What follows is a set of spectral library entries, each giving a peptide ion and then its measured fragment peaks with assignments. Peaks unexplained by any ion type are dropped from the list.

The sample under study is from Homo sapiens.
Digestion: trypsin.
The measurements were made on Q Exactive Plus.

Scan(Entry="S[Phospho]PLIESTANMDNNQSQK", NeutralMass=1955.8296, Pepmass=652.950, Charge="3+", mz_values=[130.085,147.113,258.143,280.165,362.202,378.142,522.291,604.304,718.347,833.373,964.407], intensity_values=[14,24,16,100,36,60,26,22,56,100,29], ann=["y1-NH3","y1","y2-NH3","b3-H3PO4","y3","b3","b5-H3PO4","y5","y6","y7","y8"])
Est. probability: 99%